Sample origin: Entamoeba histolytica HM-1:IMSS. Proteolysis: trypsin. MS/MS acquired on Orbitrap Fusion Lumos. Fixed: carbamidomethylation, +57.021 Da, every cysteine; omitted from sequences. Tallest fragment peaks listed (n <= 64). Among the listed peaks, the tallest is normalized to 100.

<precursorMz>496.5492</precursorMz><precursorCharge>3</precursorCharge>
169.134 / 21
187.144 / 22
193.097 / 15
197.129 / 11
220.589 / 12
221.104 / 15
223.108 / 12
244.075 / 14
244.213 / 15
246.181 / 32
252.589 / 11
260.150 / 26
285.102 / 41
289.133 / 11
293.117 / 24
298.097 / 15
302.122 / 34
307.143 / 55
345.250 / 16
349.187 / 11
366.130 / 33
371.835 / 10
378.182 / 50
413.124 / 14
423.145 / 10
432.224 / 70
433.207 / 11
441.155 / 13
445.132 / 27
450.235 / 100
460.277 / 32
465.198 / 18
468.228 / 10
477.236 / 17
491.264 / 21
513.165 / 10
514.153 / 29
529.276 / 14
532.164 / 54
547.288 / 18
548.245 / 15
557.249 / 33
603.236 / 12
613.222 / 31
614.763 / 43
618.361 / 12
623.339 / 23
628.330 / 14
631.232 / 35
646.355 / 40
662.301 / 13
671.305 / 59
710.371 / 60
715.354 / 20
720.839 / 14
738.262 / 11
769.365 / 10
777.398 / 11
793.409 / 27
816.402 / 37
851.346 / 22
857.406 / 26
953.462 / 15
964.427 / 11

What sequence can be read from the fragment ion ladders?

A neutral mass of 1486.626 Da follows from the precursor at m/z 496.5492 with charge 3+.

With water plus a proton (19.018) as the starting point, the y ladder from the C-terminus reads:
y2 246.181: +227.163 = a mass that would fit K + V
y3 345.250: +99.069 = V
y4 460.277: +115.027 = D
y5 623.339: +163.062 = Y
y6 710.371: +87.032 = S
y7 857.406: +147.035 = M(+15.99)
Subtracting the last y ion from MH+: 630.23 = residues not identified by this step

b series (read from the N-terminus; start 1.007, a proton):
b2 285.102: +284.095 = a mass that would fit H + M(+15.99)
b3 445.132: +160.030 = C(+57.02)
b4 532.164: +87.032 = S
b5 631.232: +99.068 = V

The steps fix <gap 284.095>CSVM[Oxidation]SYDV<gap 227.163>, where a mass stands for residues that they leave open.

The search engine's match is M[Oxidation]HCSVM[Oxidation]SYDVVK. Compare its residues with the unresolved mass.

Gap 284.095 -> M[Oxidation]H (284.094)
Gap 227.163 -> VK (227.163)
Calculated mass 1486.625 Da; observed 1486.626 Da.

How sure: high, 99%
Annotated peaks: {"y6": 710.371, "b4": 532.164, "b2": 285.102, "b5": 631.232, "internal SYD": 366.130, "y2": 246.181, "y4": 460.277, "b5-H2O": 613.222, "b4-H2O": 514.153, "b3": 445.132, "y7-CH4SO": 793.409, "y7": 857.406, "y5": 623.339, "internal SYDV": 465.198, "internal YDVV": 477.236, "y3": 345.250, "b2-CH4SO": 221.104, "a5": 603.236, "internal M[Oxidation]SYD": 513.165}
Apparently also in the isolation window: KGYTPVLDCHTSHIACK [z=4] - y2 307.143, b3 349.187, y3 378.182, b4 450.235, y4 491.264, b5 547.288, b6 646.355, y6 715.354, y7 816.402, y8 953.462